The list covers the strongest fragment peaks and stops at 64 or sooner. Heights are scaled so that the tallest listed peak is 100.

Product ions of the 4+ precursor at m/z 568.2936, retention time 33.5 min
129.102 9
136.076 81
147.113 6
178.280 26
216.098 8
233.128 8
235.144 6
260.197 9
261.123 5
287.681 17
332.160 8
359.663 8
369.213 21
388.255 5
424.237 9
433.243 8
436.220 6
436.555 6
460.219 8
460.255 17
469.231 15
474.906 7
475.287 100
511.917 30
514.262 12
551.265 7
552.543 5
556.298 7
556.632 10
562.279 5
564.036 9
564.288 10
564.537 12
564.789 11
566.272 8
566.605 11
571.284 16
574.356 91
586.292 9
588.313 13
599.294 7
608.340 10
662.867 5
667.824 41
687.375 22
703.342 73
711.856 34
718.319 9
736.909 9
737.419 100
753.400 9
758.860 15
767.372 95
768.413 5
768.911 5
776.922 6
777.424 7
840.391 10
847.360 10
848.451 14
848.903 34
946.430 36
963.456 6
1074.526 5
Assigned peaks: y(1)-H2O (129.102), imm Y (136.076), y(1) (147.113), internal SQ (216.098), internal PY-CO (233.128), y(2) (260.197), internal PY (261.123), y(5)++ (287.681), internal PYA (332.160), b(6)++ (359.663), y(6)++ (369.213), y(3) (388.255), y(7)-H2O++ (424.237), y(7)++ (433.243), internal PYAQ (460.219), internal KPYA (460.255), b(12)+++ (469.231), y(4) (475.287), b(13)+++ (511.917), b(4) (514.262), precursor-NH3++++ (564.036), precursor-NH3++++ 13C (564.288), precursor-NH3++++ 13C2 (564.537), precursor-NH3++++ 13C3 (564.789), b(14)+++ (566.272), b(14)+++ 13C (566.605), b(5) (571.284), y(5) (574.356), b(10)++ (586.292), b(15)+++ (599.294), y(11)++ (662.867), b(11)++ (667.824), b(12)++ (703.342), b(6) (718.319), y(6) (737.419), b(13)-NH3++ (758.860), b(13)++ (767.372), y(13)-NH3++ (768.413), y(13)-NH3++ 13C (768.911), y(13)++ (776.922), y(13)++ 13C (777.424), b(14)-NH3++ (840.391), b(7) (847.360), y(7)-NH3 (848.451), b(14)++ (848.903), b(8) (946.430), b(9) (1074.526)
First choice: DRLEGM[Oxidation]EVKPYAQYVSQIK
Confidence in the match: almost certain
Molecular formula: C100H160N26O32S | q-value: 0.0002 | Protein match: DNA topoisomerase 3 (topB, P96583) | Taxon: Bacillus subtilis | Order not shown by the fragments: D1-E4

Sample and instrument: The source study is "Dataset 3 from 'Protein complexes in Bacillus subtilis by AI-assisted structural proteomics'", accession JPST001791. The sample is from Bacillus subtilis subsp. subtilis str. 168. Recorded for this sample: strain: 168; material: cells, soluble proteome; treatment: in-cell crosslinking with DSSO; extract: crosslinked peptides enriched by cation exchange and size exclusion chromatography. The digest was prepared with trypsin. Which instrument? Orbitrap Fusion Lumos.